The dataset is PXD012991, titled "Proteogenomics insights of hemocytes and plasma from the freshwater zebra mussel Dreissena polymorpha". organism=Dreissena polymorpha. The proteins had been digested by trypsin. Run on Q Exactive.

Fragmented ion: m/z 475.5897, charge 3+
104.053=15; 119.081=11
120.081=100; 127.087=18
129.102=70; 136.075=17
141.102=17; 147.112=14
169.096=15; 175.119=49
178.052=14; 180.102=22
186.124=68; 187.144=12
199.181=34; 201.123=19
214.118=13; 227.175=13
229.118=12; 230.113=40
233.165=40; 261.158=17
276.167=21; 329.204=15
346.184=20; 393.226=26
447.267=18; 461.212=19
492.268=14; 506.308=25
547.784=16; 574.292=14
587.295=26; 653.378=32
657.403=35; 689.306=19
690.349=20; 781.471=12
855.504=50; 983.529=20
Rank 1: NVVESDKFIAFR
Match confidence: 99%
Mods: none | Chemical formula: C65H101N17O19 | Error: +0.9 ppm | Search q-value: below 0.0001 | Neutral mass: 1423.747 Da | Order not fixed by the main ion series: N1-V2, V3-E4, S5-D6, A10-F11
Fragment matches:
104.053=15 [unknown]; 119.081=11 [unknown]
120.081=100 [F immonium]; 127.087=18 [unknown]
129.102=70 [unknown]; 136.075=17 [unknown]
141.102=17 [unknown]; 147.112=14 [unknown]
169.096=15 [unknown]; 175.119=49 [y1]
178.052=14 [unknown]; 180.102=22 [unknown]
186.124=68 [a2]; 187.144=12 [unknown]
199.181=34 [unknown]; 201.123=19 [unknown]
214.118=13 [b2]; 227.175=13 [unknown]
229.118=12 [unknown]; 230.113=40 [unknown]
233.165=40 [unknown]; 261.158=17 [unknown]
276.167=21 [unknown]; 329.204=15 [unknown]
346.184=20 [unknown]; 393.226=26 [y3]
447.267=18 [unknown]; 461.212=19 [unknown]
492.268=14 [y8^2+]; 506.308=25 [y4]
547.784=16 [y9-H2O^2+]; 574.292=14 [unknown]
587.295=26 [unknown]; 653.378=32 [y5]
657.403=35 [unknown]; 689.306=19 [unknown]
690.349=20 [unknown]; 781.471=12 [y6]
855.504=50 [unknown]; 983.529=20 [y8]